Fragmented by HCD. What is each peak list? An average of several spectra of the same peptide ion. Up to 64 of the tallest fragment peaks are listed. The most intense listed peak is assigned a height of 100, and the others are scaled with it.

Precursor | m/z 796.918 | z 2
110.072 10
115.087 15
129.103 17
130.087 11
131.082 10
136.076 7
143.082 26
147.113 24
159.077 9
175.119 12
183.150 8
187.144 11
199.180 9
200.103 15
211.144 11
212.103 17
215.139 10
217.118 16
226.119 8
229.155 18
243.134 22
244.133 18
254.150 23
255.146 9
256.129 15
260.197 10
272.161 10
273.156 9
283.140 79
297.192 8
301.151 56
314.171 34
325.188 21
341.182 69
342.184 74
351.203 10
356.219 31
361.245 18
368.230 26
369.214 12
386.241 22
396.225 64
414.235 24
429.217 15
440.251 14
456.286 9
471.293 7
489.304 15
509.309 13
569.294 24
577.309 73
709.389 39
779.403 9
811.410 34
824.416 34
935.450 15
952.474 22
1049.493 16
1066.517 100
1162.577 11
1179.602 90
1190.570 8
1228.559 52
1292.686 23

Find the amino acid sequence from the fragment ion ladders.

Precursor: m/z 796.918; charge: 2+; neutral mass: 1591.821 Da.

y ladder (C-terminus first), start = water + proton (19.018):
y1 147.113: +128.095 = K
y2 260.197: +113.084 = L/I
y3 361.245: +101.048 = T
y4 489.304: +128.059 = Q
y6 709.389: +220.085 = a gap (could be G + Y, in either order)
y7 824.416: +115.027 = D
y8 952.474: +128.058 = Q
y9 1066.517: +114.043 = N
y10 1179.602: +113.085 = L/I
y11 1292.686: +113.084 = L/I
Remainder from the last y ion to MH+: 300.14 = an unresolved gap

From a start of one proton (1.007), the b ions read from the N-terminal end:
b2 143.082: +142.075 = maybe A + A
b3 200.103: +57.021 = G
b4 301.151: +101.048 = T
b5 414.235: +113.084 = L/I

Combined: (142.075 Da)GTLLNQD(220.085 Da)QTLK. These steps give only the mass of each gap. Mass does not tell L from I, so L stands for either.

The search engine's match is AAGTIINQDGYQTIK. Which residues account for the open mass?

142.075 Da is AA, whose residues add up to 142.074.
220.085 Da is GY, whose residues add up to 220.085.
Calculated mass 1591.821 Da; observed 1591.821 Da.

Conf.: 0.99
Peak identities:
a2: 115.087
y1-H2O: 129.103
y1-NH3: 130.087
internal GT-CO: 131.082
Y immonium: 136.076
b2: 143.082
y1: 147.113
internal GT: 159.077
internal TI-CO: 187.144
b3: 200.103
internal TI: 215.139
internal GTI-H2O: 254.150
y2: 260.197
internal GTI: 272.161
a4: 273.156
b4-H2O: 283.140
b4: 301.151
y3: 361.245
a5: 386.241
b5-H2O: 396.225
b5: 414.235
y4-H2O: 471.293
y4: 489.304
b6-H2O: 509.309
y6: 709.389
y7: 824.416
y8-NH3: 935.450
y8: 952.474
y9-NH3: 1049.493
y9: 1066.517
y10-NH3: 1162.577
y10: 1179.602
y11: 1292.686